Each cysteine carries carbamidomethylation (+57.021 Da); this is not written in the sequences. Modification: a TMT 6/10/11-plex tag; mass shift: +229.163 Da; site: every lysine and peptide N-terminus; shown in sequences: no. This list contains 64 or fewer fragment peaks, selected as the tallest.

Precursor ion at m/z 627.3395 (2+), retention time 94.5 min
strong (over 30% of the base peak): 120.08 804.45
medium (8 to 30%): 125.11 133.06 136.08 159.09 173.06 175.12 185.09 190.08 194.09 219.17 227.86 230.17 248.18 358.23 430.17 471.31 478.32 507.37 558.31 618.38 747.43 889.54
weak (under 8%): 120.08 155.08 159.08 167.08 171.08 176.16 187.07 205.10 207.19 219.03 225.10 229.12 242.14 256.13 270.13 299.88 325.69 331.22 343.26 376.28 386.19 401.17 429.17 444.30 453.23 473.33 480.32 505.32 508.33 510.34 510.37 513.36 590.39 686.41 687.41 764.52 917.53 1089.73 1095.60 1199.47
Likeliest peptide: QLFEGLFGN (confidence 0.99)
PTMs: only the fixed ones
Monoisotopic mass: 1252.6655 Da
Backbone bonds with an ion: 8 of 8
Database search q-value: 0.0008
Organism: Drosophila melanogaster
Order not fixed by the main ion series: none
Marked peaks:
120.08,imm. F
133.06,y1
173.06,y2-NH3
190.08,y2
230.17,whole tag
358.23,b1
471.31,b2
590.39,a3
618.38,b3
747.43,b4
804.45,b5
889.54,a6
917.53,b6

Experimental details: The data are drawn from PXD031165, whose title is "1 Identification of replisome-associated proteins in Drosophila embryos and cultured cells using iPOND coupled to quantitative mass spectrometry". Biological source: Drosophila melanogaster. iPOND (isolation of proteins on nascent DNA) coupled to TMT quantitative proteomics was used to identify replication fork-associated proteins in post-MZT Drosophila embryos and cultured S2 cells. EdU pulse-labelled samples were compared with thymidine chase controls across biological replicates multiplexed in one TMT experiment per system. The sample: extract: iPOND streptavidin pull-down of EdU-labelled nascent chromatin; multiplexed conditions: EdU pulse and thymidine chase replicates. The proteins underwent trypsin digestion. Fragmented using HCD.